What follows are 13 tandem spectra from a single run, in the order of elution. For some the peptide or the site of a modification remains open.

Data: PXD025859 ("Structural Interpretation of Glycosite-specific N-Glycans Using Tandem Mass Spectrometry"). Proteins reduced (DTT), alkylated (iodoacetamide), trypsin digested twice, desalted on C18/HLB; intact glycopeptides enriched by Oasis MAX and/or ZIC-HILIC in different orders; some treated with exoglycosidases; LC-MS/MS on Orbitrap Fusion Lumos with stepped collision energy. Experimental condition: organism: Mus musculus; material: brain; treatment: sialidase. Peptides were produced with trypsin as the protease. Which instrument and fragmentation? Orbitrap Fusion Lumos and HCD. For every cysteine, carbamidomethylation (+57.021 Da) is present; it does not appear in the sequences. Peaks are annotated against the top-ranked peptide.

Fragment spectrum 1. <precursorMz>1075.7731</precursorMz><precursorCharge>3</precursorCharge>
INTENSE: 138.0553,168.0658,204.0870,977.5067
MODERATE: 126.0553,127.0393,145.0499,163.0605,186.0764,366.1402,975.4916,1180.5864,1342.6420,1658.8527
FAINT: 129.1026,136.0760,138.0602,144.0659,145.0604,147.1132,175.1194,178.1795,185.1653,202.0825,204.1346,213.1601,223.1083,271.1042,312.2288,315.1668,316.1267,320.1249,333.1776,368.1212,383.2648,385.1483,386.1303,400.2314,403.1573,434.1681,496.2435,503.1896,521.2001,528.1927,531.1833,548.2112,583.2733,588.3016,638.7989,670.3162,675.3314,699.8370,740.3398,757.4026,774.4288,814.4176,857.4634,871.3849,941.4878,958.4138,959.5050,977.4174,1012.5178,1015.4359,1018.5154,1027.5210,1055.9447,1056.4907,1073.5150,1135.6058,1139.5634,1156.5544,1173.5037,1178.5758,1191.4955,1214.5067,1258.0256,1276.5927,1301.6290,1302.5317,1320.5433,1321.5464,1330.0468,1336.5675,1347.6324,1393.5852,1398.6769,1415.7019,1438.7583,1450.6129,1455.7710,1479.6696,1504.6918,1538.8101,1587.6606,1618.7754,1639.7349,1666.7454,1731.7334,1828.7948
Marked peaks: 147.1132 is y1; 204.1346 is y2; 333.1776 is y3; 496.2435 is y4; 583.2733 is y5; 871.3849 is y9; 958.4138 is y10; 1015.4359 is y11; 1173.5037 is y13; 1336.5675 is y14; 1393.5852 is y15; 1450.6129 is y16; 1587.6606 is y17; 1731.7334 is y19; 1214.5067 is y26 2+; 1258.0256 is y27 2+; 1330.0468 is y29 2+; 145.0604 is b2; 202.0825 is b3; 316.1267 is b4; 403.1573 is b5; 129.1026 is y1-H2O; 315.1668 is y3-H2O; 1321.5464 is y29-NH3 2+; 385.1483 is b5-H2O; 386.1303 is b5-NH3; 548.2112 is b6-H2O; 136.0760 is imm Y
Sequence: SGGNSYGSSGSSSYNTGSHGGYGTGSGGSSSYQ(deam)GK with an M+1 precursor - 0.90
Taxon: Mus musculus
Neutral mass: 3224.297 Da (M+1 peak)

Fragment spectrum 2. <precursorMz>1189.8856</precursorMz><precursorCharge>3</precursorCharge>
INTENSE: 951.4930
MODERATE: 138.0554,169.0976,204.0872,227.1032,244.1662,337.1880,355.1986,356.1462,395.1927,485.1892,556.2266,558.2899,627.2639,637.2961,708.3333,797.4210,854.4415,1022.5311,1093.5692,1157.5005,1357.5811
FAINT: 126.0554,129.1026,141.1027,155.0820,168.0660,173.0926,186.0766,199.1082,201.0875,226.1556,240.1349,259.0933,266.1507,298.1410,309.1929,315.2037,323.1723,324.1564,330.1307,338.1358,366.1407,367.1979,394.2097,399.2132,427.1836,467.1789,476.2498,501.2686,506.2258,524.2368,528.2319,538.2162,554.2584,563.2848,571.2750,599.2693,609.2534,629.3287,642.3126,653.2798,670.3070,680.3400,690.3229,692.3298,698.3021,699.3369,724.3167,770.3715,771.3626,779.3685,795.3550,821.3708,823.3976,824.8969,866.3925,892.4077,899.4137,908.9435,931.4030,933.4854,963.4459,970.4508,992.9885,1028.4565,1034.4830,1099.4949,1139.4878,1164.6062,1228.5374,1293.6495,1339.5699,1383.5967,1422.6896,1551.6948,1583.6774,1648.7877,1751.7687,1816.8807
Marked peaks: 244.1662 is y2; 315.2037 is y3; 501.2686 is y5; 558.2899 is y6; 629.3287 is y7; 797.4210 is y9; 399.2132 is y9 2+; 854.4415 is y10; 951.4930 is y11; 476.2498 is y11 2+; 1022.5311 is y12; 1093.5692 is y13; 1164.6062 is y14; 1293.6495 is y15; 1422.6896 is y16; 1648.7877 is y18; 824.8969 is y18 2+; 1816.8807 is y20; 908.9435 is y20 2+; 992.9885 is y22 2+; 201.0875 is b2; 298.1410 is b3; 427.1836 is b4; 642.3126 is b6; 771.3626 is b7; 899.4137 is b9; 970.4508 is b10; 1099.4949 is b11; 1228.5374 is b12; 1357.5811 is b13; 1583.6774 is b15; 1751.7687 is b17; 129.1026 is y1-H2O; 226.1556 is y2-H2O; 933.4854 is y11-H2O; 1339.5699 is b13-H2O; 173.0926 is a2; 141.1027 is PA-CO internal; 155.0820 is PG internal; 169.0976 is PA internal; 199.1082 is EP-CO internal; 227.1032 is EP internal; 240.1349 is APA internal; 259.0933 is EE internal; 266.1507 is PAP internal; 323.1723 is APGP internal; 324.1564 is PEP internal; 330.1307 is AEE internal; 337.1880 is PAPA internal; 338.1358 is EPE-H2O internal; 355.1986 is PEK internal; 356.1462 is EPE internal; 394.2097 is PGPAA internal; 395.1927 is PEPA internal; 485.1892 is EEQ(deam)P internal; 524.2368 is PAPEQ(deam) internal; 556.2266 is PEQ(deam)EA internal; 563.2848 is PEPAPA internal; 571.2750 is PEKSE internal; 627.2639 is PEQ(deam)EAA internal; 653.2798 is PAPEQ(deam)E internal
Sequence: AEPEKSEGAAEEQ(deam)PEPAPAPEQ(deam)EAAAPGPAAGGEAPK - 0.99
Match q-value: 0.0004
Taxon: Mus musculus
Neutral mass: 3566.635 Da

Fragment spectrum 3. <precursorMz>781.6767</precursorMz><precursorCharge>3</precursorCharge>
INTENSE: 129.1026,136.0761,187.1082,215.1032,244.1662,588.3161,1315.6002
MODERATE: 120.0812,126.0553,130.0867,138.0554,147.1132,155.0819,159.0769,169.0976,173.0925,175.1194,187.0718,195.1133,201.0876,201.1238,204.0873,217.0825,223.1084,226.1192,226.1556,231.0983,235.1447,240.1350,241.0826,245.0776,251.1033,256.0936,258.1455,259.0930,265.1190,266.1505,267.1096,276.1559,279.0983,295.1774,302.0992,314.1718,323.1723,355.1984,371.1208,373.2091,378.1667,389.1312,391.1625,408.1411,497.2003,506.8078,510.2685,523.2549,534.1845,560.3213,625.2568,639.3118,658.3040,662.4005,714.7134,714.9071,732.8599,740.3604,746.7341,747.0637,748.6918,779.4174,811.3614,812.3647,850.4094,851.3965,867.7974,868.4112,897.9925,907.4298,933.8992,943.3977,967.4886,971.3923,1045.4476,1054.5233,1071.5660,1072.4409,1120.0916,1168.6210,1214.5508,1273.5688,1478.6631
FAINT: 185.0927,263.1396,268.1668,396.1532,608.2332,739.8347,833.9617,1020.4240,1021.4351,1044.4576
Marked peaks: 147.1132 is y1; 244.1662 is y2; 373.2091 is y3; 187.1082 is y3 2+; 510.2685 is y4; 639.3118 is y5; 740.3604 is y6; 868.4112 is y7; 967.4886 is y8; 1054.5233 is y9; 1214.5508 is y10; 1315.6002 is y11; 658.3040 is y11 2+; 1478.6631 is y12; 739.8347 is y12 2+; 933.8992 is y16 2+; 215.1032 is b2; 314.1718 is b3; 129.1026 is y1-H2O; 130.0867 is y1-NH3; 226.1556 is y2-H2O; 355.1984 is y3-H2O; 850.4094 is y7-H2O; 851.3965 is y7-NH3; 302.0992 is DEG internal; 378.1667 is DVY internal; 389.1312 is DEGS internal; 396.1532 is Q(deam)HE internal; 408.1411 is YDE internal; 497.2003 is TQ(deam)HE internal; 136.0761 is imm Y
Sequence: VDVYDEGSYTCSVQTQ(deam)HEPK - 0.99
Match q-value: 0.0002
Neutral mass: 2342.008 Da

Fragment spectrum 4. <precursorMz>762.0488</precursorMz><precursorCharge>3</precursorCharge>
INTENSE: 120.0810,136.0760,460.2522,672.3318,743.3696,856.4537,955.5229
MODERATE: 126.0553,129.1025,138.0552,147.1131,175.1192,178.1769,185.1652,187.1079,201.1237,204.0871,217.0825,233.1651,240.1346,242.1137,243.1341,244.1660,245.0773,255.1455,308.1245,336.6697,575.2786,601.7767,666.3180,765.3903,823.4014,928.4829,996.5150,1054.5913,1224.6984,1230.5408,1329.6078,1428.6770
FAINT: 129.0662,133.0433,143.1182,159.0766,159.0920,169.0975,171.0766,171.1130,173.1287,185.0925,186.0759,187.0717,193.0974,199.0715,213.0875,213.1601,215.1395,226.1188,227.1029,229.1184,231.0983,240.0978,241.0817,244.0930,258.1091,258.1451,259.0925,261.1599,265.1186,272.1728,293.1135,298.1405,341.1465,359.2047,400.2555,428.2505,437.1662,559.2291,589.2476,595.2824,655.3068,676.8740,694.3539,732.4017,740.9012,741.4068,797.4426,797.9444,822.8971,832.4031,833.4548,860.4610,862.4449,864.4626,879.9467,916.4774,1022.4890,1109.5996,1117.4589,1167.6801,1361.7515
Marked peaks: 175.1192 is y1; 272.1728 is y2; 359.2047 is y3; 460.2522 is y4; 575.2786 is y5; 672.3318 is y6; 336.6697 is y6 2+; 743.3696 is y7; 856.4537 is y8; 955.5229 is y9; 1054.5913 is y10; 1167.6801 is y11; 1224.6984 is y12; 1361.7515 is y13; 860.4610 is y17 2+; 308.1245 is b3; 437.1662 is b4; 1117.4589 is b11; 559.2291 is b11 2+; 1230.5408 is b12; 1329.6078 is b13; 1428.6770 is b14; 255.1455 is y2-NH3; 655.3068 is y6-NH3; 143.1182 is GL-CO internal; 159.0766 is AS internal; 169.0975 is AP internal; 171.1130 is GL internal; 185.0925 is SP internal; 185.1652 is LV-CO internal; 199.0715 is SE-H2O internal; 213.0875 is PD internal; 213.1601 is LV internal; 217.0825 is SE internal; 258.1091 is Q(deam)Q internal; 265.1186 is YQ(deam)-CO internal; 293.1135 is YQ(deam) internal; 136.0760 is imm Y
Sequence: SGYQ(deam)QAASEHGLVVIAPDTSPR - 0.85; or SGYQQ(deam)AASEHGLVVIAPDTSPR - 0.10
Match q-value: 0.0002
Taxon: Mus musculus
Neutral mass: 2283.125 Da

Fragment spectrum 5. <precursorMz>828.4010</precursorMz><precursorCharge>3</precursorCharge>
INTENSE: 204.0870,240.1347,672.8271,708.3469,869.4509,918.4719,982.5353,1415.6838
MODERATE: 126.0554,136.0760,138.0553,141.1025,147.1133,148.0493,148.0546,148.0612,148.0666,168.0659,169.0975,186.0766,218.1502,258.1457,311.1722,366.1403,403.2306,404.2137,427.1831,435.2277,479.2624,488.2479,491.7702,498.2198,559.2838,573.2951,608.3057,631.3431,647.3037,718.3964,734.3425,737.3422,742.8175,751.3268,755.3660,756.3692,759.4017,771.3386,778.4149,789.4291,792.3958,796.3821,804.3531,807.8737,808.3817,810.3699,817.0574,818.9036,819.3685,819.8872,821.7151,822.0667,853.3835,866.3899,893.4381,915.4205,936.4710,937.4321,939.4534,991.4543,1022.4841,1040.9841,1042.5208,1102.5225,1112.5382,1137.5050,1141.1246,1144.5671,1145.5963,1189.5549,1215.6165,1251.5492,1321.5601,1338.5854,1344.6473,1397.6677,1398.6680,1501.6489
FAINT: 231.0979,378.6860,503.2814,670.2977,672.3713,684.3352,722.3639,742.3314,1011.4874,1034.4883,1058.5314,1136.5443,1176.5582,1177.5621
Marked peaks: 147.1133 is y1; 218.1502 is y2; 404.2137 is y4; 503.2814 is y5; 631.3431 is y6; 778.4149 is y7; 893.4381 is y8; 1022.4841 is y9; 1137.5050 is y10; 1251.5492 is y11; 1338.5854 is y12; 1501.6489 is y13; 751.3268 is y13 2+; 807.8737 is y14 2+; 756.3692 is b7; 378.6860 is b7 2+; 869.4509 is b8; 435.2277 is b8 2+; 982.5353 is b9; 491.7702 is b9 2+; 1145.5963 is b10; 573.2951 is b10 2+; 853.3835 is b15 2+; 1321.5601 is y12-NH3; 742.8175 is y13-NH3 2+; 1215.6165 is b11-NH3; 608.3057 is b11-NH3 2+; 136.0760 is imm Y; 808.3817 is y14 2+ M+1
Sequence: TSRPENAIIYSNN(deam)EDFQVGQ(deam)AK - 0.75; or TSRPENAIIYSNN(deam)EDFQ(deam)VGQAK - 0.15; or TSRPENAIIYSN(deam)NEDFQVGQ(deam)AK - 0.05
Taxon: Mus musculus
Neutral mass: 2482.181 Da

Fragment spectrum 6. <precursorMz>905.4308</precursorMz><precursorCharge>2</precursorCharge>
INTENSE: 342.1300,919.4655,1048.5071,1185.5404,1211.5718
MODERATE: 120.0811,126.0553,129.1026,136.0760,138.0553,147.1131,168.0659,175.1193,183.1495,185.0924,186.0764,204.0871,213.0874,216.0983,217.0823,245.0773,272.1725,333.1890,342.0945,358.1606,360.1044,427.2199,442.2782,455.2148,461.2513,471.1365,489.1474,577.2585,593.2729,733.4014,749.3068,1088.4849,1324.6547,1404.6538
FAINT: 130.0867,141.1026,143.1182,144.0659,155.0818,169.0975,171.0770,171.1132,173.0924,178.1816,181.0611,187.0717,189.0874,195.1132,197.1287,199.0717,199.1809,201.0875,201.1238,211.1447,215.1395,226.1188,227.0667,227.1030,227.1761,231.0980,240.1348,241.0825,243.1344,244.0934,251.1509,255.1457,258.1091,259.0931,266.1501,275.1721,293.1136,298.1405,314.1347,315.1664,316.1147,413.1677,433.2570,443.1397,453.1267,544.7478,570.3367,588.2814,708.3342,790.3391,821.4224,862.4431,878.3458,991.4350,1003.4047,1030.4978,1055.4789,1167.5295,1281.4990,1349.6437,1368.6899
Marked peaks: 175.1193 is y1; 333.1890 is y3; 577.2585 is y5; 749.3068 is y7; 878.3458 is y8; 991.4350 is y9; 1088.4849 is y10; 544.7478 is y10 2+; 1185.5404 is y11; 593.2729 is y11 2+; 171.1132 is b2; 1167.5295 is y11-H2O; 143.1182 is a2
Sequence: AVPDEIPPLEGDEDASR - 0.99
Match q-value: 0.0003
Neutral mass: 1808.847 Da

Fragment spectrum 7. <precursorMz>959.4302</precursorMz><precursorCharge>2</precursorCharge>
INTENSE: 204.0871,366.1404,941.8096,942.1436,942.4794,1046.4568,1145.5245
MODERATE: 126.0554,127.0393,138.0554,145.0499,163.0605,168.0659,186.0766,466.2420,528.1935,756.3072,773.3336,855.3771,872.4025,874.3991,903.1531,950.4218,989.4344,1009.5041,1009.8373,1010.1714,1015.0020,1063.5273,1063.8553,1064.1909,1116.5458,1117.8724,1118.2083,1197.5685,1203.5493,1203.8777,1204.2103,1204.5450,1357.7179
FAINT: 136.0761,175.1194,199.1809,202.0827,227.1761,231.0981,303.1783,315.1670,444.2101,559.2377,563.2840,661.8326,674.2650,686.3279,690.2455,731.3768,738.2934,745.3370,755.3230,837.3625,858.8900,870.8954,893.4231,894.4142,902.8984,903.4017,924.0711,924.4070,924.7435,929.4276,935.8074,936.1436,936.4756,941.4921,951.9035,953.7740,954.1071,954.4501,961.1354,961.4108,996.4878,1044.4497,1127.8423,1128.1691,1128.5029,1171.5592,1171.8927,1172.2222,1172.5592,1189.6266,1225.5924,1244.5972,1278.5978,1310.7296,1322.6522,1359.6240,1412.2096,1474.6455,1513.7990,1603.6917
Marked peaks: 175.1194 is y1; 303.1783 is y2; 466.2420 is y3; 686.3279 is y5; 989.4344 is y8; 1046.4568 is y9; 1145.5245 is y10; 1244.5972 is y11; 1359.6240 is y12; 1474.6455 is y13; 1603.6917 is y14; 858.8900 is y15 2+; 202.0827 is b2; 315.1670 is b3; 444.2101 is b4; 559.2377 is b5; 674.2650 is b6; 773.3336 is b7; 872.4025 is b8; 929.4276 is b9; 1044.4497 is b10; 1128.5029 is y10-NH3; 755.3230 is b7-H2O; 756.3072 is b7-NH3; 855.3771 is b8-NH3; 745.3370 is a7; 950.4218 is precursor-H2O 2+; 136.0761 is imm Y
Sequence: SNLEDDVVGDTSGYYQR - 0.99
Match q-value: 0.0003
Taxon: Mus musculus
Neutral mass: 1916.846 Da

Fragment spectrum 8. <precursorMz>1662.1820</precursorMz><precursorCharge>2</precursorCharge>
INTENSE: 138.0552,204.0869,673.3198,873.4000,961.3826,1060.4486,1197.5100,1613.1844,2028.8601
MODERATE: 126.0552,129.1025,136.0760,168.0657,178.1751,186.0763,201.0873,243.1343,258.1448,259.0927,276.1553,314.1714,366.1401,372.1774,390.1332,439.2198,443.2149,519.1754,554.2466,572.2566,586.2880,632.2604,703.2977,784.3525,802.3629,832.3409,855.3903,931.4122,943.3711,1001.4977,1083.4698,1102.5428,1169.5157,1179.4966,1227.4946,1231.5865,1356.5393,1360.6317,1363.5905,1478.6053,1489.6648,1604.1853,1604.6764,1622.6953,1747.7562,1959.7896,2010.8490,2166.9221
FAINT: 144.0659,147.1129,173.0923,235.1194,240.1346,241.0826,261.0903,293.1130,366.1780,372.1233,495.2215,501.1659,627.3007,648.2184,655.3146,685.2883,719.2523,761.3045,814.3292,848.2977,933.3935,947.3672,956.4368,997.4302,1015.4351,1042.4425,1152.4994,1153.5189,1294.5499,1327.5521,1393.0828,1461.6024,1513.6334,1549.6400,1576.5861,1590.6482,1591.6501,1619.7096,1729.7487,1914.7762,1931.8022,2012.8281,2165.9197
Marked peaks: 147.1129 is y1; 276.1553 is y2; 439.2198 is y3; 586.2880 is y4; 673.3198 is y5; 802.3629 is y6; 873.4000 is y7; 1001.4977 is y8; 201.0873 is b2; 314.1714 is b3; 443.2149 is b4; 572.2566 is b5; 703.2977 is b6; 832.3409 is b7; 961.3826 is b8; 1060.4486 is b9; 1197.5100 is b10; 129.1025 is y1-H2O; 258.1448 is y2-H2O; 655.3146 is y5-H2O; 784.3525 is y6-H2O; 855.3903 is y7-H2O; 1729.7487 is y14-H3PO4; 1931.8022 is y16-H3PO4; 2028.8601 is y17-H3PO4; 2165.9197 is y18-H3PO4; 1083.4698 is y18-H3PO4 2+; 1327.5521 is y22-H3PO4 2+; 554.2466 is b5-H2O; 685.2883 is b6-H2O; 814.3292 is b7-H2O; 943.3711 is b8-H2O; 1042.4425 is b9-H2O; 1179.4966 is b10-H2O; 1363.5905 is b12-H2O; 1478.6053 is b13-H2O; 173.0923 is a2; 933.3935 is a8; 1169.5157 is a10; 1613.1844 is precursor-H3PO4 2+; 235.1194 is HP internal; 241.0826 is EE-H2O internal; 243.1343 is EL internal; 259.0927 is EE internal; 261.0903 is EM internal; 293.1130 is YQ(deam) internal; 366.1780 is EVH internal; 372.1233 is EEM-H2O internal; 372.1774 is ELE internal; 390.1332 is EEM internal; 495.2215 is EEVH internal; 519.1754 is EEME internal; 136.0760 is imm Y; 2166.9221 is y18-H3PO4 M+1
Sequence: AELEEMEEVHPSDEEEEET(ph)KAESFYQ(deam)K - 0.90
Taxon: Mus musculus
Neutral mass: 3322.349 Da

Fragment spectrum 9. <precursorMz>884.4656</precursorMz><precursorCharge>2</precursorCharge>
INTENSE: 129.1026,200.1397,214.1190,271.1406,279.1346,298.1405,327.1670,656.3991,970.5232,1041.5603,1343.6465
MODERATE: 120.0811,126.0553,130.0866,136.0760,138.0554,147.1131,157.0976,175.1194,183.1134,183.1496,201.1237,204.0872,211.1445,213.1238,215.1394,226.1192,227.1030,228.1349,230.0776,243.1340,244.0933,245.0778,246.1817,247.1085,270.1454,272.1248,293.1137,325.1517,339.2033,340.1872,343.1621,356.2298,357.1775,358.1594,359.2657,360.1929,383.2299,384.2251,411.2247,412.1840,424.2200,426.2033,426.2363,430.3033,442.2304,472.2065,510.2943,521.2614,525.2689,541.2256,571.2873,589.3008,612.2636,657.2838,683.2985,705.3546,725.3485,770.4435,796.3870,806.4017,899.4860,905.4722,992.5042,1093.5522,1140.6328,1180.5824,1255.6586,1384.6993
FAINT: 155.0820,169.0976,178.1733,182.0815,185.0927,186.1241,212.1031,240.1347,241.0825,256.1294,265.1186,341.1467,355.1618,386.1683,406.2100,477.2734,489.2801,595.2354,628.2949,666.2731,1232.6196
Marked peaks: 147.1131 is y1; 246.1817 is y2; 359.2657 is y3; 430.3033 is y4; 656.3991 is y6; 770.4435 is y7; 899.4860 is y8; 970.5232 is y9; 1041.5603 is y10; 1140.6328 is y11; 1255.6586 is y12; 1384.6993 is y13; 157.0976 is b2; 271.1406 is b3; 384.2251 is b4; 628.2949 is b6; 130.0866 is y1-NH3; 129.1026 is a2; 356.2298 is a4; 272.1248 is AAE internal; 298.1405 is PEA internal; 341.1467 is ENP internal; 357.1775 is NIE internal; 358.1594 is IED internal; 386.1683 is AAEN internal; 411.2247 is PEAI internal; 412.1840 is AENP internal; 472.2065 is NIED internal; 510.2943 is PEAIV internal
Sequence: GVNIEDVAAENPEAIVK - 0.99
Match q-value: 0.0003
Taxon: Mus musculus
Neutral mass: 1766.917 Da

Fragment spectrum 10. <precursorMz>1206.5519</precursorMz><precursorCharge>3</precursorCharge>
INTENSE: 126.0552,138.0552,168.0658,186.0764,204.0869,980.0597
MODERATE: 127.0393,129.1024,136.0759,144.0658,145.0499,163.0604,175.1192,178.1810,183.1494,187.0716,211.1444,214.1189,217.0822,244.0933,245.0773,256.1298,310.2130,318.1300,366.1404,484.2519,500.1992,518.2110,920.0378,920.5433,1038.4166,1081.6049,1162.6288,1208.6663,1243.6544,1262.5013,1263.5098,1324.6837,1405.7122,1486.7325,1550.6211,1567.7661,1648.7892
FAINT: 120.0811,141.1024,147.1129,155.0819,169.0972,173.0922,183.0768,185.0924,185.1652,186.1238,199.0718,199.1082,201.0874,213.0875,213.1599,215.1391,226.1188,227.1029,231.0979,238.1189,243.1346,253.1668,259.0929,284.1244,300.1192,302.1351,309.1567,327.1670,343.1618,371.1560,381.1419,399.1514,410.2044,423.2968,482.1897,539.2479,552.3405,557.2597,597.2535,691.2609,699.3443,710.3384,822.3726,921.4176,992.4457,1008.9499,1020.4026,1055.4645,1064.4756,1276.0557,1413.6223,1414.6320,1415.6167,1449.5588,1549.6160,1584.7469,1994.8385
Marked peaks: 691.2609 is y6; 1038.4166 is y9; 1262.5013 is y11; 1549.6160 is y14; 201.0874 is b2; 302.1351 is b3; 518.2110 is b5; 1324.6837 is b13; 1020.4026 is y9-H2O; 183.0768 is b2-H2O; 284.1244 is b3-H2O; 399.1514 is b4-H2O; 500.1992 is b5-H2O; 597.2535 is b6-H2O; 710.3384 is b7-H2O; 173.0922 is a2; 120.0811 is imm F; 136.0759 is imm Y; 1263.5098 is y11 M+1; 1550.6211 is y14 M+1
Sequence: EATDTPIVIQ(deam)PASATETTQLTADSHPSYHTDGFN(deam) - 0.30; or EATDTPIVIQPASATETTQ(deam)LTADSHPSYHTDGFN(deam) - 0.10; or EATDTPIVIQPASATETTQLTADSHPSYHTDGFN(deam) with an M+1 precursor - 0.10
Neutral mass: 3616.634 Da

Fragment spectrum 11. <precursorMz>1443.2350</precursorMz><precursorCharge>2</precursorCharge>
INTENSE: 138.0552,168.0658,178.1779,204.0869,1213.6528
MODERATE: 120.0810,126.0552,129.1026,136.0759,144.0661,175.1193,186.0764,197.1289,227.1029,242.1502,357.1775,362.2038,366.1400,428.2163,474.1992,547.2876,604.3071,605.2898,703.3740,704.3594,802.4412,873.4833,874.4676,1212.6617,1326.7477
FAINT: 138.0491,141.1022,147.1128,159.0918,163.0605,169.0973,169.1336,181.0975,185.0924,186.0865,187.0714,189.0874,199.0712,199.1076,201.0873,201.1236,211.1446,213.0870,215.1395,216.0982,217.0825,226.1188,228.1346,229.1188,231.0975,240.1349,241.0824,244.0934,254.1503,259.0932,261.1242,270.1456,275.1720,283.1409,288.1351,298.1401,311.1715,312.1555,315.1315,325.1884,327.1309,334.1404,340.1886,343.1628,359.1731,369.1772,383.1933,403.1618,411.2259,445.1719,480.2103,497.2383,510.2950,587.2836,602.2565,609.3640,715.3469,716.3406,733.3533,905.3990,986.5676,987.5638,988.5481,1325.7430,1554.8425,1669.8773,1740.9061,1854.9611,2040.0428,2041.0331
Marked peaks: 147.1128 is y1; 275.1720 is y3; 362.2038 is y4; 605.2898 is y7; 704.3594 is y8; 874.4676 is y10; 987.5638 is y11; 1213.6528 is y13; 1326.7477 is y14; 1554.8425 is y16; 1669.8773 is y17; 1740.9061 is y18; 1854.9611 is y19; 2040.0428 is y21; 242.1502 is b2; 357.1775 is b3; 428.2163 is b4; 733.3533 is b7; 129.1026 is y1-H2O; 587.2836 is y7-H2O; 715.3469 is b7-H2O; 216.0982 is SAG internal; 244.0934 is GGQ(deam) internal; 315.1315 is QDA internal; 334.1404 is DAF internal; 340.1886 is LPQ(deam) internal; 343.1628 is VGGQ(deam) internal; 411.2259 is PQ(deam)IA internal; 510.2950 is PQ(deam)IAV internal; 609.3640 is PQ(deam)IAVV internal; 120.0810 is imm F; 2041.0331 is y21 M+1
Sequence: LQDAFSAIGQNADLDLPQ(deam)IAVVGGQ(deam)SAGK - 0.55; or LQDAFSAIGQN(deam)ADLDLPQ(deam)IAVVGGQSAGK - 0.20; or LQDAFSAIGQ(deam)NADLDLPQ(deam)IAVVGGQSAGK - 0.15
Neutral mass: 2884.455 Da

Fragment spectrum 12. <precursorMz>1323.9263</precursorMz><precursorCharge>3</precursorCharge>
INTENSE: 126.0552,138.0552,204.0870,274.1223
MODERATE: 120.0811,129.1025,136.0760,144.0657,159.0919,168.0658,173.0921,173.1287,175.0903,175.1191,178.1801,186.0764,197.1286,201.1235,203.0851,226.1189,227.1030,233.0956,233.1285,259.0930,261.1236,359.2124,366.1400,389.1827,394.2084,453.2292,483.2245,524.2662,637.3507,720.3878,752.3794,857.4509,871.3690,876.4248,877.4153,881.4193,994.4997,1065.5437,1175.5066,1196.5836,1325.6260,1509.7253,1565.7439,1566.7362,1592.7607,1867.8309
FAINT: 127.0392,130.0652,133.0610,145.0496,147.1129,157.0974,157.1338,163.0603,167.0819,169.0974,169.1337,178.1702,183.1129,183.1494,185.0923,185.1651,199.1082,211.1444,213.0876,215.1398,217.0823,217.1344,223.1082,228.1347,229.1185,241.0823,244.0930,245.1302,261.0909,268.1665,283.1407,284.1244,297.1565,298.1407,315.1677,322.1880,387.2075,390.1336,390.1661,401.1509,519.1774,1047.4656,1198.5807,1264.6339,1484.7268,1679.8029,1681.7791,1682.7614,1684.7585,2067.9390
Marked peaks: 175.1191 is y1; 322.1880 is y2; 453.2292 is y3; 524.2662 is y4; 637.3507 is y5; 752.3794 is y6; 881.4193 is y7; 994.4997 is y8; 1065.5437 is y9; 1196.5836 is y10; 1325.6260 is y11; 1566.7362 is y14; 1867.8309 is y17; 2067.9390 is y19; 203.0851 is b2; 274.1223 is b3; 387.2075 is b4; 175.0903 is a2; 359.2124 is a4; 297.1565 is SNI-H2O internal; 315.1677 is SNI internal; 120.0811 is imm F
Sequence: MAAISESNIN(deam)LCGSHCGVSIGEDGPSQ(deam)MALEDLAMFR - 0.45; or MAAISESN(deam)INLCGSHCGVSIGEDGPSQ(deam)MALEDLAMFR - 0.35; or MAAISESNINLCGSHCGVSIGEDGPSQ(deam)MALEDLAMFR with an M+1 precursor - 0.10
Neutral mass: 3968.757 Da

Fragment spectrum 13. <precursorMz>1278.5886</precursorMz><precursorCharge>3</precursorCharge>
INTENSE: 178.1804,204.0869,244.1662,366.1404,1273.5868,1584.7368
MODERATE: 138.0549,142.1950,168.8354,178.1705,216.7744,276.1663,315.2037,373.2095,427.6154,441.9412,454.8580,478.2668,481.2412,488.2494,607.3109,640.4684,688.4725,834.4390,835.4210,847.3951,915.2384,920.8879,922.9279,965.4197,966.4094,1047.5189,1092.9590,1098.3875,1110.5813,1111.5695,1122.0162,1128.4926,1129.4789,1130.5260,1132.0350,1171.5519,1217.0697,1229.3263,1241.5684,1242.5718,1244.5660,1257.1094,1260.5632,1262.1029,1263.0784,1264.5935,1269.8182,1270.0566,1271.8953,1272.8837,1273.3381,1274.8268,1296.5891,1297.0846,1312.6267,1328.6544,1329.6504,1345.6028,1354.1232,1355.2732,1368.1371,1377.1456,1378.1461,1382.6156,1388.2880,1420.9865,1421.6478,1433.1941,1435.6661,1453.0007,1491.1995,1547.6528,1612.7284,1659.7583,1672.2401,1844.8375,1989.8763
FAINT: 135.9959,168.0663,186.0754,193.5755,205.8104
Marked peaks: 244.1662 is y2; 315.2037 is y3; 478.2668 is y4; 607.3109 is y5; 835.4210 is y7; 1111.5695 is y9; 1329.6504 is y11; 1659.7583 is y14; 1844.8375 is y16; 922.9279 is y16 2+; 1130.5260 is y20 2+; 1296.5891 is y23 2+; 965.4197 is b9; 1128.4926 is b10; 1241.5684 is b11; 1312.6267 is y11-NH3; 1122.0162 is y20-NH3 2+; 1242.5718 is b11 M+1; 1297.0846 is y23 2+ M+1
Sequence: SIQYTDAGEYICTASNTIGQDSQSMYLEVQ(deam)YAPK with an M+1 precursor - 0.90
Neutral mass: 3832.744 Da (M+1 peak)